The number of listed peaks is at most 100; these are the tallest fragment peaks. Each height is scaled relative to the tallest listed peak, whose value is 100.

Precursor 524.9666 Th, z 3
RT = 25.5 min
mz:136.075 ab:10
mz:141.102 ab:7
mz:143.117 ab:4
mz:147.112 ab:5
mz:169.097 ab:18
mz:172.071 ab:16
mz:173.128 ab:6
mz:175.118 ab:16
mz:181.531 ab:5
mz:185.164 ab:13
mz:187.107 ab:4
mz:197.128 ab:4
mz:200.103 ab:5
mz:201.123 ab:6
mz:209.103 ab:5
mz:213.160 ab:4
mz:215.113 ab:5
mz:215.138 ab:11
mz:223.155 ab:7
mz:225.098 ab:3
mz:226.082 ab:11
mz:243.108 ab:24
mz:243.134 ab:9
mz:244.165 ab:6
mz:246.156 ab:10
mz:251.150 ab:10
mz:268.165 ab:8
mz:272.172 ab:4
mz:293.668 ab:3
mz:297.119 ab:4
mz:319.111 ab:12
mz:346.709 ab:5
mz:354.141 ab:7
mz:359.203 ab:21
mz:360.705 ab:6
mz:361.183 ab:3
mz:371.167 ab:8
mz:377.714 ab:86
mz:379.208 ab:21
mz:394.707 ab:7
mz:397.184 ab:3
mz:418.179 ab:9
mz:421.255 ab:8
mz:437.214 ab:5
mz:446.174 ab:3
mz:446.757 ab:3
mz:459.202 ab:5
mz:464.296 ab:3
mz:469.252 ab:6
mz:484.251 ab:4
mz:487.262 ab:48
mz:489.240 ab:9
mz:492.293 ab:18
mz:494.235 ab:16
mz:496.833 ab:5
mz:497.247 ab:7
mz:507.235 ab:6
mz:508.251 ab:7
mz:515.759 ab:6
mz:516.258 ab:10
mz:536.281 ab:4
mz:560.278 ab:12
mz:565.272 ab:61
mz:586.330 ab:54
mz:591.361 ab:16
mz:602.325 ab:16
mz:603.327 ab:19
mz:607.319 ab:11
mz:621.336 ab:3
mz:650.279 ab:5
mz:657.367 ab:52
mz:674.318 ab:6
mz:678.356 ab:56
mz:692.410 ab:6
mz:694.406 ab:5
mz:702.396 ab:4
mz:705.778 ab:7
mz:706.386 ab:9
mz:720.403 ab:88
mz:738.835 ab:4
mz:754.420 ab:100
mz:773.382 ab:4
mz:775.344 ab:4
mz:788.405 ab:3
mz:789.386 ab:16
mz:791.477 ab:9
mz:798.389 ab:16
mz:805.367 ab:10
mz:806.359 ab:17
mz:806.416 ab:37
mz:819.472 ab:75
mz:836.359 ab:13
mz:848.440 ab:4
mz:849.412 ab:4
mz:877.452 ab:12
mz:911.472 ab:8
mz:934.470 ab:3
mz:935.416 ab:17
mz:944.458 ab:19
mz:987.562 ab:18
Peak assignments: 175.118 -> y(1) +R, 272.172 -> y(2) +P, 359.203 -> y(3) +S, 487.262 -> y(4) +Q, 586.330 -> y(5) +V, 293.668 -> y(5)++, 657.367 -> y(6) +A, 754.420 -> y(7) +P, 377.714 -> y(7)++, 213.160 -> b(2) +IV, 421.255 -> b(4) +AH, 492.293 -> b(5) +A, 591.361 -> b(6) +V, 720.403 -> b(7) +E, 360.705 -> b(7)++, 819.472 -> b(8) +V, 987.562 -> b(10) +PA, 469.252 -> y(4)-H2O, 702.396 -> b(7)-H2O, 185.164 -> a(2), 464.296 -> a(5), 692.410 -> a(7), 791.477 -> a(8), 141.102 -> int. PA-CO, 169.097 -> int. PA, 197.128 -> int. VP, 209.103 -> int. AH, 268.165 -> int. VPA, 379.208 -> int. VAHA, 437.214 -> int. HAVE
Proposed peptide: IVAHAVEVPAVQSPR [confident, 99%]
Theoretical neutral mass: 1571.8784 Da; Precursor error: -0.3 ppm; Intensity explained: 51%; Protein match: Sororin (CDCA5, Q96FF9); Position in protein: 63-77; Protein's organism: Homo sapiens; Precursor neutral mass: 1571.878 Da

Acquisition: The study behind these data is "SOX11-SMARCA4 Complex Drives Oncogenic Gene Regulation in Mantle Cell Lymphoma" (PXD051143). The sample derives from Homo sapiens. Sample details: strain: JVM2; material: nuclear protein extract; genotype: BioID2 only (control); treatment: doxycycline 0.1 ug/mL and biotin 50 uM; time: 24 h; extract: streptavidin pull-down of biotinylated proteins. Cleaved with trypsin. The peptide ions were fragmented by HCD; the mass spectrometer was Orbitrap Fusion Lumos.